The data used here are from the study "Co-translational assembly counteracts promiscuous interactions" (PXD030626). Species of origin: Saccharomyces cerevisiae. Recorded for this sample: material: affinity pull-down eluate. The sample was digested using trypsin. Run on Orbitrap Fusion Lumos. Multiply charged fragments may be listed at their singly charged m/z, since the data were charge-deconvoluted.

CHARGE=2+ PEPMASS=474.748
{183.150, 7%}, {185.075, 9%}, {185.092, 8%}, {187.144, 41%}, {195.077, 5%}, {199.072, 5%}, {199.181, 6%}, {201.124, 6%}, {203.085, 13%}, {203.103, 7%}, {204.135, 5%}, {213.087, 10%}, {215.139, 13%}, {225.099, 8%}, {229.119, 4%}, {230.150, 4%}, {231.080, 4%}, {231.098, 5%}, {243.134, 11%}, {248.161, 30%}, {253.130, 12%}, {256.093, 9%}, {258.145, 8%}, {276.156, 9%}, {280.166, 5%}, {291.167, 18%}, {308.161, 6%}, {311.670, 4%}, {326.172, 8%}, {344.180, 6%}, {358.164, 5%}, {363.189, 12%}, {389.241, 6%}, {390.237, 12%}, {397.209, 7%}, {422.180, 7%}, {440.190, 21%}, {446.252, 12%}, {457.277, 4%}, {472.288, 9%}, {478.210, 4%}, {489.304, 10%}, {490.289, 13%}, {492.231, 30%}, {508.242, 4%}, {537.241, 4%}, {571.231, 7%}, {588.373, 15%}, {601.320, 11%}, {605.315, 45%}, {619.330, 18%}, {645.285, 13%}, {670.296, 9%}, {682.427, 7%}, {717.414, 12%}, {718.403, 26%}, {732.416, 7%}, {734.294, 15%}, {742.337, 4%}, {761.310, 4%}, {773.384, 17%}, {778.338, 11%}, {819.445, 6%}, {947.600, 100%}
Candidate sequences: {"ETLLEDTK": 0.99}
Elemental formula: C40H69N9O17
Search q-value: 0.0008
Protein: Eisosome protein 1 (EIS1, Q05050)
Position in protein: 487-494
Precursor neutral mass: 947.481 Da
Fragment matches:
{183.150, 7%} [?], {185.075, 9%} [?], {185.092, 8%} [?], {187.144, 41%} [?], {195.077, 5%} [?], {199.072, 5%} [?], {199.181, 6%} [?], {201.124, 6%} [?], {203.085, 13%} [?], {203.103, 7%} [a2+], {204.135, 5%} [?], {213.087, 10%} [b2-H2O+], {215.139, 13%} [?], {225.099, 8%} [?], {229.119, 4%} [?], {230.150, 4%} [y2-H2O+], {231.080, 4%} [?], {231.098, 5%} [b2+], {243.134, 11%} [?], {248.161, 30%} [y2+], {253.130, 12%} [?], {256.093, 9%} [?], {258.145, 8%} [?], {276.156, 9%} [?], {280.166, 5%} [?], {291.167, 18%} [?], {308.161, 6%} [?], {311.670, 4%} [?], {326.172, 8%} [b3-H2O+], {344.180, 6%} [b3+], {358.164, 5%} [internal LED], {363.189, 12%} [y3+], {389.241, 6%} [?], {390.237, 12%} [?], {397.209, 7%} [?], {422.180, 7%} [?], {440.190, 21%} [?], {446.252, 12%} [?], {457.277, 4%} [?], {472.288, 9%} [?], {478.210, 4%} [?], {489.304, 10%} [?], {490.289, 13%} [?], {492.231, 30%} [y4+], {508.242, 4%} [?], {537.241, 4%} [?], {571.231, 7%} [?], {588.373, 15%} [?], {601.320, 11%} [?], {605.315, 45%} [y5+], {619.330, 18%} [?], {645.285, 13%} [?], {670.296, 9%} [?], {682.427, 7%} [?], {717.414, 12%} [?], {718.403, 26%} [y6+], {732.416, 7%} [?], {734.294, 15%} [?], {742.337, 4%} [?], {761.310, 4%} [?], {773.384, 17%} [?], {778.338, 11%} [?], {819.445, 6%} [y7+], {947.600, 100%} [?]